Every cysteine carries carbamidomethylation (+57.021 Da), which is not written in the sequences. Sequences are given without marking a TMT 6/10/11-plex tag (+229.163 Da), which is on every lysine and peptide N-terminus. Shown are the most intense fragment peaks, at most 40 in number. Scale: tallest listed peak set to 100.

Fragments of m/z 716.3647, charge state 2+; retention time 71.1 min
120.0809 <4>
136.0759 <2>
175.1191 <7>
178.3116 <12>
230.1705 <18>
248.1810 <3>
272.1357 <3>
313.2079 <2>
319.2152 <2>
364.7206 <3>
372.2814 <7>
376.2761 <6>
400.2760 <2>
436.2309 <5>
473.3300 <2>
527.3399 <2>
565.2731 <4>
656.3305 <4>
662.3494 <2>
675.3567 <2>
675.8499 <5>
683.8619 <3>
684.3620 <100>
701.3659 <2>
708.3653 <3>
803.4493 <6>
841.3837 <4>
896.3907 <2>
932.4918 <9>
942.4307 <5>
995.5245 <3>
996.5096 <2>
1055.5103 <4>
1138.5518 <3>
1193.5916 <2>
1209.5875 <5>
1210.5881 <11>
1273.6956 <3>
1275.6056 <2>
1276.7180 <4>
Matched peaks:
175.1191,y1+
436.2309,y3+
565.2731,y4+
841.3837,y6+
942.4307,y7+
1055.5103,y8+
272.1357,y2-NH3+
527.3399,b3-CH4SO+
803.4493,b5-CH4SO+
932.4918,b6-CH4SO+
684.3620,precursor-CH4SO++
120.0809,Imm-F
230.1705,cleaved tag
What it could be:
1. M(+15.99)ITFEEFNR | 90%
Modifications: oxidation on M1; Chemical formula: C61[13C]4H99N14[15N]O19S; Theoretical neutral mass: 1430.7067 Da; Precursor mass error: +5.7 ppm; Share of listed intensity explained: 63%; Bond coverage: 6 of 8; Precursor neutral mass: 1430.715 Da; Order not shown by the fragments: F4-E5, F7-N8

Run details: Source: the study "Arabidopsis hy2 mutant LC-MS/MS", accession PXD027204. This sample is of Arabidopsis thaliana origin. Sample conditions: strain: Col-4; material: seedlings; genotype: wild type; medium: half-strength Murashige and Skoog, 1% sucrose, agar; fraction: 5. Digestion of the proteins employed trypsin. Spectra were acquired by HCD fragmentation; the instrument was Orbitrap Fusion Lumos.